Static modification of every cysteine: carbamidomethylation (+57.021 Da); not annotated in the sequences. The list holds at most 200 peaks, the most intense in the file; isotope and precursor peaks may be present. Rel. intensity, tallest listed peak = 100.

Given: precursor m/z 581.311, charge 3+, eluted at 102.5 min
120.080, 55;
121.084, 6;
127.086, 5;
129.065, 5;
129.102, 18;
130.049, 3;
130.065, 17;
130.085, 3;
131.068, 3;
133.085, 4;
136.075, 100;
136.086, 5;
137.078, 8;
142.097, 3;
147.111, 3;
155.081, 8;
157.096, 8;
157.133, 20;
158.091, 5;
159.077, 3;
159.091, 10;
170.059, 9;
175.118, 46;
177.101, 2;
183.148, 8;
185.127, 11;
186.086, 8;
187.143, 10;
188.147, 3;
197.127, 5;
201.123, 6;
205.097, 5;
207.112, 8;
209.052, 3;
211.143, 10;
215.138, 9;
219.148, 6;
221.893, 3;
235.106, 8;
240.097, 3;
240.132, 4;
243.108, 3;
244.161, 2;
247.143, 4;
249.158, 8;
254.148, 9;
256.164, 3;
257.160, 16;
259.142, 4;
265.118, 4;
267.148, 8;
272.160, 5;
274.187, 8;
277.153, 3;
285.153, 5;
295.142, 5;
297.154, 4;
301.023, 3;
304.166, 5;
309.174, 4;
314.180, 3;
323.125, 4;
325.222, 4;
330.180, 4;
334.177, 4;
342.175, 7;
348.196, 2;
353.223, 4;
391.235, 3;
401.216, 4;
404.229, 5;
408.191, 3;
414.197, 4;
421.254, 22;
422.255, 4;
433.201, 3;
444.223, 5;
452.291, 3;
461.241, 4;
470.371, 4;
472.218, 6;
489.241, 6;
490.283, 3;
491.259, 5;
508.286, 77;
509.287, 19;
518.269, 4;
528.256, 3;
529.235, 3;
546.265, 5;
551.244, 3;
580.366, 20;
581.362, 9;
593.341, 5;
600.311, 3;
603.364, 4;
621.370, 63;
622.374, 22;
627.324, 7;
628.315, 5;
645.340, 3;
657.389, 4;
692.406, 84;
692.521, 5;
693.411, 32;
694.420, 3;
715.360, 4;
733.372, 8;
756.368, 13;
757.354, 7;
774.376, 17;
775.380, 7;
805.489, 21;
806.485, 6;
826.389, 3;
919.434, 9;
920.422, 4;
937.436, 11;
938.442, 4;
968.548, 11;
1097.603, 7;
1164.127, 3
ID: FGVGQGVEYLALSFVR - 99%
Chemical formula: C82H124N20O22
Cleavages seen: 13 of 15
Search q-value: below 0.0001
Protein: Pyruvate kinase (pyk, A0A0K2GJ54)
Organism: Nitrospira moscoviensis
Observed mass: 1740.911 Da
Residues the ladder does not order: F1-G2, G4-Q5
Ion assignments: 175.118 is y1, 274.187 is y2, 421.254 is y3, 508.286 is y4, 621.370 is y5, 692.406 is y6, 805.489 is y7, 968.548 is y8, 1097.603 is y9, 205.097 is b2, 304.166 is b3, 489.241 is b5, 546.265 is b6, 774.376 is b8, 937.436 is b9, 158.091 is y1-NH3, 257.160 is y2-NH3, 404.229 is y3-NH3, 491.259 is y4-NH3, 603.364 is y5-H2O, 472.218 is b5-NH3, 528.256 is b6-H2O, 529.235 is b6-NH3, 627.324 is b7-H2O, 756.368 is b8-H2O, 757.354 is b8-NH3, 919.434 is b9-H2O, 177.101 is a2, 518.269 is a6, 129.102 is int(GV-CO), 157.096 is int(GV), 157.133 is int(LA-CO), 185.127 is int(LA), 186.086 is int(GQ), 201.123 is int(LS), 207.112 is int(SF-CO), 219.148 is int(FV-CO), 235.106 is int(SF), 243.108 is int(GQG), 247.143 is int(FV), 249.158 is int(YL-CO), 254.148 is int(ALS-H2O), 272.160 is int(ALS), 277.153 is int(YL), 285.153 is int(VGQ), 334.177 is int(SFV), 342.175 is int(GVGQ), 414.197 is int(QGVE), 120.080 is Imm-F, 136.075 is Imm-Y, 121.084 is Imm-F+i, 137.078 is Imm-Y+i, 422.255 is y3+i, 509.287 is y4+i, 622.374 is y5+i, 693.411 is y6+i, 694.420 is y6+2i, 775.380 is b8+i, 938.442 is b9+i

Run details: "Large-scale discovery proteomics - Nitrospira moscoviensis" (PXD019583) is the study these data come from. The sample was taken from Nitrospira moscoviensis. Sample conditions: run type: fraction series; strain: M-1; genome: NZ_CP011801.1; material: cells; medium: NOB mineral salts medium with nitrite; setting: membrane bioreactor, steady state; extract: soluble protein fraction, high pH reversed-phase fractionated; fraction: high pH fraction 8. Digestion enzyme: trypsin. Data acquired on Q Exactive.